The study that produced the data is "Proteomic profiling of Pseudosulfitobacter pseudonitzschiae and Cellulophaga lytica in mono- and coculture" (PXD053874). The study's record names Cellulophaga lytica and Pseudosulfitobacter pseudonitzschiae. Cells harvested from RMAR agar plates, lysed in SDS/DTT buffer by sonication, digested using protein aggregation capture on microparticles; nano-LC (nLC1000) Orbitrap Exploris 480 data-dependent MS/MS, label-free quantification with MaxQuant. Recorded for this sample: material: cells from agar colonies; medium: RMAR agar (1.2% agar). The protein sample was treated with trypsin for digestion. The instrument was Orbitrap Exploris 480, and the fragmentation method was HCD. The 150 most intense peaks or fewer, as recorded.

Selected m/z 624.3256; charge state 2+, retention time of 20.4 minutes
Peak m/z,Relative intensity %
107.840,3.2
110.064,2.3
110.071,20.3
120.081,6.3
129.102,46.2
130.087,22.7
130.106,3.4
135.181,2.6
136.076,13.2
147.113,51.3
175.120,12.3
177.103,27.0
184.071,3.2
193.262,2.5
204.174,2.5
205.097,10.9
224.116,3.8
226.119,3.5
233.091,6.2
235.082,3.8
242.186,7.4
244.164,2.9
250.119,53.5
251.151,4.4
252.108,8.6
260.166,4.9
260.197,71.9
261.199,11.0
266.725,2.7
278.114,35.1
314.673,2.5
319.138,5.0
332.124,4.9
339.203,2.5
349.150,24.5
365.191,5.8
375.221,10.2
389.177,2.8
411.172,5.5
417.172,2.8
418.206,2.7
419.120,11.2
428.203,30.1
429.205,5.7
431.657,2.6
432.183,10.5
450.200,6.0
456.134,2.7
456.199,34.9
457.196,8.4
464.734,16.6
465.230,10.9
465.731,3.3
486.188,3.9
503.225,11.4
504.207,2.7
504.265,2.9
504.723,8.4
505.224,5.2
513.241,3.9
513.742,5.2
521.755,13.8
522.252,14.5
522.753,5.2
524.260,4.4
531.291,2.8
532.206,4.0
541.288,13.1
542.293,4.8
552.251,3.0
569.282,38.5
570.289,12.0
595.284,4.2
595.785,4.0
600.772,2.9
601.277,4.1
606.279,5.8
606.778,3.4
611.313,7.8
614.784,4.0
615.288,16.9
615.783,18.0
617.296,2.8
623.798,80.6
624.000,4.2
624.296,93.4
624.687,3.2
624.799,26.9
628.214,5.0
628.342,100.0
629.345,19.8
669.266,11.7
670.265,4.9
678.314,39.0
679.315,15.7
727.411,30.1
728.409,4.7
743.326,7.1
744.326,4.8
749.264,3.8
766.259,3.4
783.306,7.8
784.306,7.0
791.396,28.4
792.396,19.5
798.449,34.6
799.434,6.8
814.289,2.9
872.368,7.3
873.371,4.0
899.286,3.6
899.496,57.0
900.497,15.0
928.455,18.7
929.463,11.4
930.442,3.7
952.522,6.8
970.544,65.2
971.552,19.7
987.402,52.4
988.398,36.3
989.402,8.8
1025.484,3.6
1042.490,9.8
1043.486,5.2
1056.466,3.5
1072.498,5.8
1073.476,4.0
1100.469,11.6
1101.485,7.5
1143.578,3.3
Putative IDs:
* NYATAVPIQDR, 99%
Mass error: +4.8 ppm | Matched intensity: 30% | Neutral mass: 1246.637 Da
What each peak is:
y(1): 175.120
y(3): 418.206
y(4): 531.291
y(5): 628.342
y(5)^2+: 314.673
y(6): 727.411
y(7): 798.449
y(8): 899.496
y(9): 970.544
b(2): 278.114
b(3): 349.150
b(4): 450.200
y(5)-NH3: 611.313
y(9)-H2O: 952.522
b(3)-NH3: 332.124
b(4)-H2O: 432.183
b(5)-H2O: 503.225
b(5)-NH3: 504.207
a(2): 250.119
int PIQ: 339.203
imm(Y): 136.076
y(5) iso1: 629.345
y(6) iso1: 728.409
y(8) iso1: 900.497
y(9) iso1: 971.552